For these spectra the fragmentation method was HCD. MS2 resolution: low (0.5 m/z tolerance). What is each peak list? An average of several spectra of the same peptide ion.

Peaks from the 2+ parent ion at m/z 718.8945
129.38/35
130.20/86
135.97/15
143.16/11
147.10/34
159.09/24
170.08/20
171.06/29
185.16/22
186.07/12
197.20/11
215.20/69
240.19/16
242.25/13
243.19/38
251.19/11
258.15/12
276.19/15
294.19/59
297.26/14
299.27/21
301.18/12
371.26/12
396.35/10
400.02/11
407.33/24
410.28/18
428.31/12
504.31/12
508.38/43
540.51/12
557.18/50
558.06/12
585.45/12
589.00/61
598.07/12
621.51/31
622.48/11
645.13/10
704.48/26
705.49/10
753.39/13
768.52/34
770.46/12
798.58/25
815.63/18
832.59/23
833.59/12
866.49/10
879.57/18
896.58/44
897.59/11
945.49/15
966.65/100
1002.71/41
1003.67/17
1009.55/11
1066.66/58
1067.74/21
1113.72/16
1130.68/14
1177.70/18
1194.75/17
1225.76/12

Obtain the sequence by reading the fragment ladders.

Precursor (2+) at m/z 718.8945: neutral mass 1435.774 Da.

Stepping through the y ions from the C-terminus, beginning from water plus a proton (19.018):
y1 147.10: +128.08 = K/Q
y2 294.19: +147.09 = F
y3 407.33: +113.14 = L/I
y4 508.38: +101.05 = T
y5 621.51: +113.13 = L/I
y6 768.52: +147.01 = possibly F, or M(+15.99)
y7 896.58: +128.06 = K/Q
y8 1009.55: +112.97 = L/I
y9 1066.66: +57.11 = G
y10 1194.75: +128.09 = K/Q
What is left from the last y ion to MH+: 242.03 = a gap consistent with E + L/I, or K/Q + N

b fragments, read from the N-terminus, starting with one proton (1.007):
b2 243.19: +242.18 = a gap consistent with E + L/I, or K/Q + N
b3 371.26: +128.07 = K/Q
b4 428.31: +57.05 = G

Combined: <242.18>(K/Q)GL(K/Q)<147.01>LTLF(K/Q). These steps give only the mass of each gap. L = Leu or Ile.

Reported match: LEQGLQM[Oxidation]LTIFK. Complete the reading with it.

- LE: calculated 242.127, observed 242.18
- M[Oxidation]: calculated 147.035, observed 147.01
Total: 1435.774 Da calculated, 1435.774 Da from the precursor.

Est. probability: 0.99
Fragment ions: [(147.10, "y1"), (294.19, "y2"), (407.33, "y3"), (508.38, "y4"), (621.51, "y5"), (768.52, "y6"), (896.58, "y7"), (1009.55, "y8"), (1066.66, "y9"), (1194.75, "y10"), (598.07, "y10²⁺"), (243.19, "b2"), (371.26, "b3"), (428.31, "b4"), (276.19, "y2-H2O"), (879.57, "y7-NH3"), (1177.70, "y10-NH3"), (410.28, "b4-H2O"), (215.20, "a2"), (622.48, "y5 13C"), (897.59, "y7 13C"), (1067.74, "y9 13C")]